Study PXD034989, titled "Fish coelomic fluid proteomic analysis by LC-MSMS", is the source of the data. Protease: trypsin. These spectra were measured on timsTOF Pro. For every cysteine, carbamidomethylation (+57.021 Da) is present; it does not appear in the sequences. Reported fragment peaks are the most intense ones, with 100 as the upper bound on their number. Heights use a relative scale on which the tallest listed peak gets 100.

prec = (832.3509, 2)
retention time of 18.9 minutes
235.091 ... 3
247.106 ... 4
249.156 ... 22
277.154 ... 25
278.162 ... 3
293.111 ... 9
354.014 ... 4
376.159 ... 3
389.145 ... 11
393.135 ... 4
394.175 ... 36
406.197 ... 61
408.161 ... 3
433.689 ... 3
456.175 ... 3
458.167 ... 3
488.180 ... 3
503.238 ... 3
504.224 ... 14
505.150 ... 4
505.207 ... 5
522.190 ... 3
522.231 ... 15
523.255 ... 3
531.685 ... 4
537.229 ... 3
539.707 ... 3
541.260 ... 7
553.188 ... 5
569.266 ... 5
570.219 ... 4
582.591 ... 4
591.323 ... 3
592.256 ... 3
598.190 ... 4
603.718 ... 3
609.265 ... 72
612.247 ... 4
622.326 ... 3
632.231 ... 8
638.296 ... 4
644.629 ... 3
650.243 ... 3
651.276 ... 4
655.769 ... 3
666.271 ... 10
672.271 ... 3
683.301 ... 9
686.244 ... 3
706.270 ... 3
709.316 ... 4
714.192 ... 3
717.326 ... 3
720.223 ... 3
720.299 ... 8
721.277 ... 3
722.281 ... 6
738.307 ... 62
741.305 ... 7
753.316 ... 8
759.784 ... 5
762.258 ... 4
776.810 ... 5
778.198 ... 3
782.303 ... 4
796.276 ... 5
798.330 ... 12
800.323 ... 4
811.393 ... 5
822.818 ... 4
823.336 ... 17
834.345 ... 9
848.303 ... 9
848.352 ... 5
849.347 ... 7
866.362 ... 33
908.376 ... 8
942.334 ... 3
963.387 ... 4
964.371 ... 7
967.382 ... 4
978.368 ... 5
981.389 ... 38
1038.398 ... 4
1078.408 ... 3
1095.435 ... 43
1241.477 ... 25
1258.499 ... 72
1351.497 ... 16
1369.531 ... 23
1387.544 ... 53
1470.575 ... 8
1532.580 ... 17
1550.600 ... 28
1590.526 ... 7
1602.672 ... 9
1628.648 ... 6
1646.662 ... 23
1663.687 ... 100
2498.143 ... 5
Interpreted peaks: 1663.687 p, 609.265 y5, 1258.499 y10, 738.307 y6, 406.197 b3, 1387.544 y11, 1095.435 y9, 981.389 y8, 394.175 y3, 866.362 y7, 1550.600 y12, 277.154 b2, 1241.477 y10-NH3, 1369.531 y11-H2O, 249.156 a2, 1532.580 y12-H2O, 823.336 p-H2O++, 522.231 y4, 504.224 y4-H2O, 798.330 b6, 666.271 b5-NH3, 293.111 int YE, 683.301 b5, 720.299 y6-H2O, 908.376 b7-H2O, 849.347 y7-NH3, 964.371 y8-NH3, 569.266 b4, 505.207 y4-NH3, 848.352 y7-H2O, 1038.398 b8-NH3, 963.387 y8-H2O, 570.219 int YEYN, 539.707 y9-NH3++, 433.689 y7++, 1078.408 y9-NH3, 456.175 int YEY, 721.277 y6-NH3
Matches:
#1 IYEYNDQESQCSK, probability 99%
Modifications: only the fixed ones
Order not fixed by the main ion series: C11-K13